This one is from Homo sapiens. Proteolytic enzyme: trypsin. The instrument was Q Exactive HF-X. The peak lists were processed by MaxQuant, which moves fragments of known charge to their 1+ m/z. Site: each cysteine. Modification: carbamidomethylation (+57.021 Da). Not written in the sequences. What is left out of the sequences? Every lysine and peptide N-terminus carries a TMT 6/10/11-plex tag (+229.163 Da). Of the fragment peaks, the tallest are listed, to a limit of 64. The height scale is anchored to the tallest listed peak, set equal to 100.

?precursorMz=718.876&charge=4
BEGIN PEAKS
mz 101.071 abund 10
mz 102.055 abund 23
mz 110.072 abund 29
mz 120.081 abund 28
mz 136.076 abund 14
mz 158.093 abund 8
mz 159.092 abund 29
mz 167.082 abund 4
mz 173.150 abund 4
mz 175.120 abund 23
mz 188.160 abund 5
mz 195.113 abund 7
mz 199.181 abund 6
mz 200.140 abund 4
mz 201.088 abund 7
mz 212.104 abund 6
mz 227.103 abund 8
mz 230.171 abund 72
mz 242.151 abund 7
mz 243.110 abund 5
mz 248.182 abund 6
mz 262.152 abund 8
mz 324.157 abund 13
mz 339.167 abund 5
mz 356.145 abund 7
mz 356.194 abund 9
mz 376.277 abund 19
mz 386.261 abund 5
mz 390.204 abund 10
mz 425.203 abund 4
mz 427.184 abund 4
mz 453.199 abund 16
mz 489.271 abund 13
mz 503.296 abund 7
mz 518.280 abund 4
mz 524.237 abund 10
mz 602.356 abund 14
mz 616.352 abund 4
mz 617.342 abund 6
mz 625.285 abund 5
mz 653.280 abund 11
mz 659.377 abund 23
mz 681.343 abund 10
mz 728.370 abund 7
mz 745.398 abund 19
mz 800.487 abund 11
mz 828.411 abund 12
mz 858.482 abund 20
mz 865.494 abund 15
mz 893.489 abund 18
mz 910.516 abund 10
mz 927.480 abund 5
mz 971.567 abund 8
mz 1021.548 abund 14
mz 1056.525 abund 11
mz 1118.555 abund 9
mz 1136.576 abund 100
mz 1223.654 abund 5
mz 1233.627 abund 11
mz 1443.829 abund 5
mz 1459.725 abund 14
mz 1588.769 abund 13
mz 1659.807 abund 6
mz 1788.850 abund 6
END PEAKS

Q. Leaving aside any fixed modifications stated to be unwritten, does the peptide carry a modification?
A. No reportable modification.

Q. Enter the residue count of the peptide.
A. Its length is 23 residues.

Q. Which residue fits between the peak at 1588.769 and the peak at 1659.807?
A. The separation is 71.038, consistent with alanine (A) at residue mass 71.037.

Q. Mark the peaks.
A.
175.120: y1 +R
262.152: y2 +S
503.296: y4 +LQ
617.342: y5 +N
745.398: y6 +Q
858.482: y7 +L
971.567: y8 +L
390.204: b1 +C
489.271: b2 +V
602.356: b3 +L
659.377: b4 +G
893.489: b6 +PH
1021.548: b7 +Q
1136.576: b8 +D
1233.627: b9 +P
1459.725: b11 +PE
1588.769: b12 +E
1659.807: b13 +A
1788.850: b14 +E
158.093: y1-NH3
728.370: y6-NH3
865.494: a6
195.113: internal PP
201.088: internal EA
227.103: internal PE
242.151: internal LQ
243.110: internal QN
324.157: internal PPE
356.145: internal PEE
356.194: internal LQN
427.184: internal PEEA
453.199: internal PPEE
524.237: internal PPEEA
653.280: internal PPEEAE
101.071: immonium Q
102.055: immonium E
110.072: immonium H
230.171: intact tag

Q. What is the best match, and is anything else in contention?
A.
* CVLGPHQDPPEEAELLLQNLQSR (99%)

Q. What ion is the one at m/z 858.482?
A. m/z 858.482 is assigned as y7, that is, the last 7 residues (LQNLQSR), charge 1+.

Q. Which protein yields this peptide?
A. tRNA endonuclease ANKZF1 (ANKZF1, Q9H8Y5), residues 180 to 202.

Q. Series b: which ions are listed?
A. b1, b2, b3, b4, b6, b7, b8, b9, b11, b12, b13 and b14.

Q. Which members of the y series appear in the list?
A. y1, y2, y4, y5, y6, y7 and y8.